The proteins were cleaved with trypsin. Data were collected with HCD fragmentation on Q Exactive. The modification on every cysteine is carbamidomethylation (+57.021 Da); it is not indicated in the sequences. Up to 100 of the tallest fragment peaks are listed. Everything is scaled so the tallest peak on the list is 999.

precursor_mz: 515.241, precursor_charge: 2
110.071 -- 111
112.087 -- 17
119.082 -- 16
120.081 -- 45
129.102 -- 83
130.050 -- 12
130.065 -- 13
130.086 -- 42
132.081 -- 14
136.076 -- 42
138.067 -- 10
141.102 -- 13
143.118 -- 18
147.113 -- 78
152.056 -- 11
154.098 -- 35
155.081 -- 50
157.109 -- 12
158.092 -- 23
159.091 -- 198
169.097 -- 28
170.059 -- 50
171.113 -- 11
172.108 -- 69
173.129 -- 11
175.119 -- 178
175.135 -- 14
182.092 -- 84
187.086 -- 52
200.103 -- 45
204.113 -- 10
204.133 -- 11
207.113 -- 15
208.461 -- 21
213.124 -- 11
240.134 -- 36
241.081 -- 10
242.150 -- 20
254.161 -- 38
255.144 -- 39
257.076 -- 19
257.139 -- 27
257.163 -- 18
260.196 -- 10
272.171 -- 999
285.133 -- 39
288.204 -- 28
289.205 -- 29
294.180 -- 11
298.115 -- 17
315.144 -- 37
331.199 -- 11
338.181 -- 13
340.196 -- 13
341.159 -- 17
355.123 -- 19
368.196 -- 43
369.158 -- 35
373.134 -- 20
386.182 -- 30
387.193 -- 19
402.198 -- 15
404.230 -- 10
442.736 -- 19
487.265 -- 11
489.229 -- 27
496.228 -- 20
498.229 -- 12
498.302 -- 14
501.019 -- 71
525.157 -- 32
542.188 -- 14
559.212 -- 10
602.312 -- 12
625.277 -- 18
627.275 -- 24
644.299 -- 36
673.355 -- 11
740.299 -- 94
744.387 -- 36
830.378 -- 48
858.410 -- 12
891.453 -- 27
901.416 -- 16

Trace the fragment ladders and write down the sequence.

The neutral mass is 1028.467 Da for the 2+ precursor at m/z 515.241.

y series from the C-terminal end, starting value H2O + H+ (19.018):
y1 175.119: +156.101 = R
y2 272.171: +97.052 = P
y? 644.299: +372.128 = residues not identified by this step
y? 830.378: +186.079 = W
y? 901.416: +71.038 = A
MH+ minus the last y ion: 128.06 = Q

Start at 1.007 (a proton) and follow the b series from the N-terminus:
b2 200.103: +199.096 = a gap, perhaps A + Q
b3 386.182: +186.079 = W

Putting the steps together: QAW[372.128 Da]PR. This is not a full sequence.

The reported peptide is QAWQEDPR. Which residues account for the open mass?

372.128: QED, 372.128 by calculation
The peptide's calculated mass is 1028.468 Da.

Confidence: 0.99
Ions assigned:
- 112.09: imm R-NH3
- 157.11: y1-H2O
- 158.09: y1-NH3
- 159.09: imm W
- 172.11: a2
- 175.12: y1
- 182.09: b2-H2O
- 200.10: b2
- 254.16: y2-H2O
- 255.14: y2-NH3
- 272.17: y2
- 315.14: int WQ
- 355.12: int QED-H2O
- 369.16: b3-NH3
- 373.13: int QED
- 386.18: b3
- 496.23: b4-H2O
- 498.23: y4-H2O
- 559.21: int WQED
- 625.28: b5-H2O
- 627.28: y5-NH3
- 644.30: y5
- 740.30: b6-H2O
- 830.38: y6
- 901.42: y7